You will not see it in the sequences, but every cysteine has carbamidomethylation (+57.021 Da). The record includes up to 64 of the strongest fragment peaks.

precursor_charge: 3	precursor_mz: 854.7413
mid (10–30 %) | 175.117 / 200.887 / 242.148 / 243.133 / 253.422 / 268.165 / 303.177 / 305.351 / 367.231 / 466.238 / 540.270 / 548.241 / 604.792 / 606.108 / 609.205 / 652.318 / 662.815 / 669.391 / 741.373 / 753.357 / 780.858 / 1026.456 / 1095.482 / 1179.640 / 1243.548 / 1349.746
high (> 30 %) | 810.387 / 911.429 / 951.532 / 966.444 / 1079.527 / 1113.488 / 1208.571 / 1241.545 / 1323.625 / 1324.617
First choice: TIHQEDELIEIQSDTGTWYQR (secure)
Modified residues: none; Calculated monoisotopic mass: 2561.2034 Da; Error: -0.5 ppm; Intensity explained: 68%; Cleavages seen: 13 of 20; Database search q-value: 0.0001; Protein: Synaptic vesicle glycoprotein 2A (SV2A, Q7L0J3); Species: Homo sapiens; Observed mass: 2561.202 Da; Order taken from the database: T1-L8
Fragment assignments:
175.12  y1
242.15  IQ internal
243.13  EL internal
303.18  y2
466.24  y3
540.27  b9^2
548.24  y9-18^2
604.79  b10^2
652.32  y4
753.36  y5
810.39  y6
911.43  y7
966.44  b8
1026.46  y8
1079.53  b9
1095.48  y9-18
1113.49  y9
1208.57  b10
1241.55  y10

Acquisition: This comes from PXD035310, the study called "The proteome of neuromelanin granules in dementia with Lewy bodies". The sample comes from Homo sapiens. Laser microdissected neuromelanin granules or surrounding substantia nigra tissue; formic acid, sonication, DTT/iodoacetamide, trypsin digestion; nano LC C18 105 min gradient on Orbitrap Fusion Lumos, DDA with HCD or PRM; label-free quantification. For digestion, trypsin was used. The spectra come from Orbitrap Fusion Lumos, and fragmentation was by HCD.